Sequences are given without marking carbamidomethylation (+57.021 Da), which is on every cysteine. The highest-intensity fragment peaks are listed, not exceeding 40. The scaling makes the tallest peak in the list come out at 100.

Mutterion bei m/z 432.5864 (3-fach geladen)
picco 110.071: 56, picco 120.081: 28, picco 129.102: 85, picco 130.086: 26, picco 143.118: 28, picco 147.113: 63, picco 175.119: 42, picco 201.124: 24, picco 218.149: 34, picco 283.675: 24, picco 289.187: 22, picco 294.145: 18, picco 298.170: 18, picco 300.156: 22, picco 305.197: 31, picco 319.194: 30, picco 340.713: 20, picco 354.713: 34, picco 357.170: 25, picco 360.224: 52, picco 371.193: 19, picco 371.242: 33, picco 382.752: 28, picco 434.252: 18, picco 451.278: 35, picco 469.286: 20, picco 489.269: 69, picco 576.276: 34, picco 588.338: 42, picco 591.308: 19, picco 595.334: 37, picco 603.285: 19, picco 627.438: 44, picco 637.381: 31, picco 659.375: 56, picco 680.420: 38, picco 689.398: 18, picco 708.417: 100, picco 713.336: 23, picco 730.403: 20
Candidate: KRPSPAAVEAAAK
Posterior probability: 0.99
Monoisotopic mass: 1294.7357 Da | Bonds covered: 9 of 12 | Protein's organism: Toxoplasma gondii | Order not shown by the fragments: K1-S4
Labelled peaks:
picco 110.071: 56 = ?, picco 120.081: 28 = ?, picco 129.102: 85 = y1-H2O, picco 130.086: 26 = y1-NH3, picco 143.118: 28 = ?, picco 147.113: 63 = y1, picco 175.119: 42 = ?, picco 201.124: 24 = y2-NH3, picco 218.149: 34 = y2, picco 283.675: 24 = b5^2, picco 289.187: 22 = y3, picco 294.145: 18 = ?, picco 298.170: 18 = ?, picco 300.156: 22 = int. AVE, picco 305.197: 31 = ?, picco 319.194: 30 = b6^2, picco 340.713: 20 = ?, picco 354.713: 34 = b7^2, picco 357.170: 25 = ?, picco 360.224: 52 = y4, picco 371.193: 19 = int. AAVE, picco 371.242: 33 = ?, picco 382.752: 28 = ?, picco 434.252: 18 = ?, picco 451.278: 35 = b4-H2O, picco 469.286: 20 = b4, picco 489.269: 69 = y5, picco 576.276: 34 = ?, picco 588.338: 42 = y6, picco 591.308: 19 = ?, picco 595.334: 37 = ?, picco 603.285: 19 = ?, picco 627.438: 44 = ?, picco 637.381: 31 = b6, picco 659.375: 56 = y7, picco 680.420: 38 = a7, picco 689.398: 18 = ?, picco 708.417: 100 = b7, picco 713.336: 23 = ?, picco 730.403: 20 = y8

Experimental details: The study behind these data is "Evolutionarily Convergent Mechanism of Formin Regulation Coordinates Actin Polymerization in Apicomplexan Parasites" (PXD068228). Sample source (organism): Toxoplasma gondii ME49. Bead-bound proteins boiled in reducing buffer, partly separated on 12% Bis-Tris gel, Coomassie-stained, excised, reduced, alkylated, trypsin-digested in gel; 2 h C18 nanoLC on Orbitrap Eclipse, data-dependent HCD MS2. The digest was prepared with trypsin. Acquisition was done on Orbitrap Eclipse.